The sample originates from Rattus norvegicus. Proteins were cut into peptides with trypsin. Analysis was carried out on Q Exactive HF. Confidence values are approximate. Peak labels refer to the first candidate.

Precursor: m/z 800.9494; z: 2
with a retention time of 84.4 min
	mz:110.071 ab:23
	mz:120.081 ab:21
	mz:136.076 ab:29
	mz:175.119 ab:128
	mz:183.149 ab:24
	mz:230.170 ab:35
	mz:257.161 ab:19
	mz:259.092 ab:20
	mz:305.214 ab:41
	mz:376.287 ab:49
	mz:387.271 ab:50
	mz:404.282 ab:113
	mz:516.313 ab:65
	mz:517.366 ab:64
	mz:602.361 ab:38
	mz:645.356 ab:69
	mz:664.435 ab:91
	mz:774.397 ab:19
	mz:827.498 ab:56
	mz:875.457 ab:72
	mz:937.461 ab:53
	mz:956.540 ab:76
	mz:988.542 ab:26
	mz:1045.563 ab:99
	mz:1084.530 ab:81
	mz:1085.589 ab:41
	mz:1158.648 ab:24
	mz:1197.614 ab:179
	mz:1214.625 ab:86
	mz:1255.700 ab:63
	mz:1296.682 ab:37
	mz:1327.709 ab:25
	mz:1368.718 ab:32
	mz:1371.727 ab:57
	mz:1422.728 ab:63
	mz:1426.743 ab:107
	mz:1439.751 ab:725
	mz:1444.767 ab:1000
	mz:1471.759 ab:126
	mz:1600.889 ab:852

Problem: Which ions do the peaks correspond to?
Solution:
- imm(F), 120.08
- imm(Y), 136.08
- y1, 175.12
- y2-NH3, 257.16
- whole tag, 305.21
- a1, 376.29
- y3, 387.27
- b1, 404.28
- y4, 516.31
- b2, 517.37
- y5, 645.36
- b3, 664.44
- y6, 774.40
- b4, 827.50
- y7, 937.46
- b5, 956.54
- y8, 1084.53
- b6, 1085.59
- y9, 1197.61
- b7, 1214.63
- b8, 1327.71
- parent, 1600.89

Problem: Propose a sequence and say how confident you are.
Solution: [+304.2071]-VLFYEEELVR
Conf.: 99%

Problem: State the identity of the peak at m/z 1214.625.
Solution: m/z 1214.625 = b7; the first 7 residues (VLFYEEE), charge 1+.